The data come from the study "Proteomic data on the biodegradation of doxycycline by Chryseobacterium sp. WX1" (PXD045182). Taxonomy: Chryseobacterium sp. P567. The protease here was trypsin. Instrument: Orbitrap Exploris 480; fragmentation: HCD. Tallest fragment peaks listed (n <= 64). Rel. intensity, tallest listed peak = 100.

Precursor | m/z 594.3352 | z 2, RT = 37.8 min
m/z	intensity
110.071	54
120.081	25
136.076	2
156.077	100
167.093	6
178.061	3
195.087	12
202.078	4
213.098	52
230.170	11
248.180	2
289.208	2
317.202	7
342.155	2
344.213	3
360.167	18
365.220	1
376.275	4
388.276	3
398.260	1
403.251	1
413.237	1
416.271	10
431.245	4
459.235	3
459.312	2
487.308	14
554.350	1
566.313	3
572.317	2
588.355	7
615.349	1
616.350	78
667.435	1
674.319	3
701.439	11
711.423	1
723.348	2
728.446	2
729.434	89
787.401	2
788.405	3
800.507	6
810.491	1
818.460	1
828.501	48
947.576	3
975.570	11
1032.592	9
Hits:
1. [+229.1629]-SVAELVFGH	very high, 99%
PTMs: a TMT 6/10/11-plex tag on the N-terminus
Molecular formula: C52[13C]4H87N12[15N]O15
Calculated mass: 1186.6549 Da
Share of listed intensity explained: 92%
Neutral mass: 1186.656 Da
Specificity: one end was not made by the enzyme
Residues the ladder does not order: none
Ions assigned:
mz,ion
110.071,immonium H
120.081,immonium F
156.077,y1+
195.087,y2-H2O+
213.098,y2+
230.170,intact tag
289.208,a1+
317.202,b1+
342.155,y3-H2O+
360.167,y3+
388.276,a2+
398.260,b2-H2O+
413.237,int VAEL
416.271,b2+
459.235,y4+
459.312,a3+
487.308,b3+
572.317,y5+
588.355,a4+
616.350,b4+
701.439,a5+
711.423,b5-H2O+
729.434,b5+
800.507,a6+
810.491,b6-H2O+
828.501,b6+
947.576,a7+
975.570,b7+
1032.592,b8+